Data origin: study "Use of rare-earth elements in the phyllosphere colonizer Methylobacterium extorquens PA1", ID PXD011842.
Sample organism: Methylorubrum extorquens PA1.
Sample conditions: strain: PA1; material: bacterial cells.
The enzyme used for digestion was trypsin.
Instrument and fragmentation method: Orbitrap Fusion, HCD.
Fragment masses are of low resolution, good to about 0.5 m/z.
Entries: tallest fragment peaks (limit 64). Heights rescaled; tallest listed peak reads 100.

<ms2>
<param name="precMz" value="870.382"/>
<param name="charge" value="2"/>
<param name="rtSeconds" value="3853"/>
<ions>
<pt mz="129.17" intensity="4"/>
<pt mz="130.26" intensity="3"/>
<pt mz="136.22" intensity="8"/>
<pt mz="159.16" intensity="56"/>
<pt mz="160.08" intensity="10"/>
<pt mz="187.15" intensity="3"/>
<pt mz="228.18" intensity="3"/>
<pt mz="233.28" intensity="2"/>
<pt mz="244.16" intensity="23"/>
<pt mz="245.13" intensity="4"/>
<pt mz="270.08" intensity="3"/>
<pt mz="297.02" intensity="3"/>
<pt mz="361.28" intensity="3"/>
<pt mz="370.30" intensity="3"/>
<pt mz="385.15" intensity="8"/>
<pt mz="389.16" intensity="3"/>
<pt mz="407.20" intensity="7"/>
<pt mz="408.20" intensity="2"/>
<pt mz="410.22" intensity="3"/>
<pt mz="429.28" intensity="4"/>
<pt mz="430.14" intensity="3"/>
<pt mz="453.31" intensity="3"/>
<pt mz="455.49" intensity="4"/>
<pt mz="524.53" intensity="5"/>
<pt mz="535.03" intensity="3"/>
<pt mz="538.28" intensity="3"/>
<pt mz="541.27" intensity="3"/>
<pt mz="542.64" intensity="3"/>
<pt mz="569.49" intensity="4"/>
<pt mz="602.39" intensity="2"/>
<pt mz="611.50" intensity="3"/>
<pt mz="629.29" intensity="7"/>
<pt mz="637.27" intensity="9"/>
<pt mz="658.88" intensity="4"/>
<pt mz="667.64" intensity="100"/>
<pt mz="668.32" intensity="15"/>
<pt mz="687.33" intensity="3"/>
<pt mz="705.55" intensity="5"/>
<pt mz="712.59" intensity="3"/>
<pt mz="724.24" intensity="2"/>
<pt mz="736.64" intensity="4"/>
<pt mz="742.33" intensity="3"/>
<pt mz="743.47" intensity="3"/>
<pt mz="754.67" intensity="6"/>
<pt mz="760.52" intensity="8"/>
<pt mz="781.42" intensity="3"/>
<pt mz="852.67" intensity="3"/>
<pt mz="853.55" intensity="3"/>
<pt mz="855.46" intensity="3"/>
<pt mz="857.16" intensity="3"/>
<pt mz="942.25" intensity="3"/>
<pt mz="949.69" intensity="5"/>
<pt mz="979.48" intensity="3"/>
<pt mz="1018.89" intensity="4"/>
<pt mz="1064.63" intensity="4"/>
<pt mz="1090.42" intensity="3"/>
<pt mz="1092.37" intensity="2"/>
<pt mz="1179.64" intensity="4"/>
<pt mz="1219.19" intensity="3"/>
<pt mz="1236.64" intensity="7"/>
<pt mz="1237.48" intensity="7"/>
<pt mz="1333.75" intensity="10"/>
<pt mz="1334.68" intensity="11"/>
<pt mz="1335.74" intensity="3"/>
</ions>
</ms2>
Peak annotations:
y1-H2O 129.17
immonium W 159.16
y2 244.16
b3-H2O 389.16
b3 407.20
b3 iso1 408.20
y4 429.28
y12^2 667.64
y6 705.55
y13^2 760.52
y8 949.69
y9 1064.63
y10 1179.64
y11 1236.64
y12 1333.75
Best candidate: YGWPGDDEDLYGQPK 0.99
Formula: C79H106N18O27 | Monoisotopic mass: 1738.7475 Da | Bond coverage: 9 of 14